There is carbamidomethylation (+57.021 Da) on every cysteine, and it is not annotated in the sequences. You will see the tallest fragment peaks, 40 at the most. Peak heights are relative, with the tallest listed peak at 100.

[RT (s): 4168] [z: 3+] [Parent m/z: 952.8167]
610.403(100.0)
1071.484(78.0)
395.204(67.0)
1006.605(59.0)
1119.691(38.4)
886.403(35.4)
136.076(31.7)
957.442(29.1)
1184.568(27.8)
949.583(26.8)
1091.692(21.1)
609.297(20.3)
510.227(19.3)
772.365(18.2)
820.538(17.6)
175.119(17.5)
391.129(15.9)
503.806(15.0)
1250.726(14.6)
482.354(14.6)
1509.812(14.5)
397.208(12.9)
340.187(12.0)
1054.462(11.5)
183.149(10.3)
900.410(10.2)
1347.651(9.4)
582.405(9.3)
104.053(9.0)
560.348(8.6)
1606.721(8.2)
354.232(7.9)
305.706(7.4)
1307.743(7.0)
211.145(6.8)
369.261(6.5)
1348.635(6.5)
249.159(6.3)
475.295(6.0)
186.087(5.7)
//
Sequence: RVILQPLEGIMGSDYINANYVDGYR
Certainty: confident, 99%
Mass error: +0.2 ppm; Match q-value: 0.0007; Cleavage: one end was not made by the enzyme; Order not fixed by the main ion series: R1-I3, L4-Q5, S13-D14, G23-Y24
Peak labels: 104.05 -> imm M; 136.08 -> imm Y; 175.12 -> y1; 183.15 -> internal PL-28; 186.09 -> internal NA; 211.15 -> internal PL; 305.71 -> b5^2; 340.19 -> internal PLE; 354.23 -> b6^2; 369.26 -> b3; 391.13 -> internal MGSD; 395.20 -> y3; 397.21 -> internal PLEG; 475.30 -> b8^2; 503.81 -> b9^2; 510.23 -> y4; 560.35 -> b10^2; 582.41 -> a5; 609.30 -> y5; 610.40 -> b5; 772.37 -> y6; 820.54 -> b7; 886.40 -> y7; 949.58 -> b8; 957.44 -> y8; 1006.61 -> b9; 1054.46 -> y9-17; 1071.48 -> y9; 1091.69 -> a10; 1119.69 -> b10; 1184.57 -> y10; 1250.73 -> b11; 1307.74 -> b12; 1509.81 -> b14; 1606.72 -> y14

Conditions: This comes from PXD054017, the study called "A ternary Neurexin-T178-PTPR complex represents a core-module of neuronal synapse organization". Species listed for the study: Mus musculus and Rattus norvegicus. The sample: genotype: T178B knockdown (shRNA); treatment: affinity purification with anti-PTPRS; method: Q Exactive HF-X, HCD top25. The enzyme used for digestion was trypsin.